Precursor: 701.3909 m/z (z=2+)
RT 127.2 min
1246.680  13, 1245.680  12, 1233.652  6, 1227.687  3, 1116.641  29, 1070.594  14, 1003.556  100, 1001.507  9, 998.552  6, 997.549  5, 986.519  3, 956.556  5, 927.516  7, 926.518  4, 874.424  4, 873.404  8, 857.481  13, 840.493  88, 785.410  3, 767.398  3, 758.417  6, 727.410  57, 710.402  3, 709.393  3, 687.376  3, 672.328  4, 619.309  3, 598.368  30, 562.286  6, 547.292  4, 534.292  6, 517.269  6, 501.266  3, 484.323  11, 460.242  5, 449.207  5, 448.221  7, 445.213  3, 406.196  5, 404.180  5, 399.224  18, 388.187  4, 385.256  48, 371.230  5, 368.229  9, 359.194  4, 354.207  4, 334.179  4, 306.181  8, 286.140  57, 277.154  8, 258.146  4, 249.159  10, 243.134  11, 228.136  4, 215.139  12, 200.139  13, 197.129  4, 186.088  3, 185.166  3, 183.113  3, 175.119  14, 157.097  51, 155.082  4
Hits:
- GVELYLENVPLR - 0.99
Monoisotopic mass: 1400.7664 Da; Taxon: Aquifex aeolicus; Measured neutral mass: 1400.767 Da
Interpreted peaks: b2 (157.097) | y1 (175.119) | internal VP (197.129) | internal EL-CO (215.139) | internal EL (243.134) | internal LY-CO (249.159) | a3 (258.146) | internal LY (277.154) | b3 (286.140) | y3-NH3 (368.229) | a4 (371.230) | y3 (385.256) | internal ELY-H2O (388.187) | b4 (399.224) | internal ELY (406.196) | y4 (484.323) | a5 (534.292) | b5 (562.286) | y5 (598.368) | y6-H2O (709.393) | y6 (727.410) | y7 (840.493) | y8 (1003.556) | y9 (1116.641) | y10 (1245.680) | y10 13C (1246.680)

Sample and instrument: Organism(s): Aquifex aeolicus. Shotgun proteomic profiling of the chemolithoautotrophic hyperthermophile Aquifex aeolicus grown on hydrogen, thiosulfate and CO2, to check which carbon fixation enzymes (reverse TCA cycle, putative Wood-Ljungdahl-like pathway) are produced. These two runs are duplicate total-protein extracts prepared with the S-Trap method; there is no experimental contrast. Sample conditions: strain: VF5; material: cells; medium: SME mineral medium with H2/CO2 and thiosulfate; time: late exponential phase; extract: soluble fraction. Cleavage enzyme: trypsin. Mass spectrometer: Q Exactive. Fragmentation method: HCD.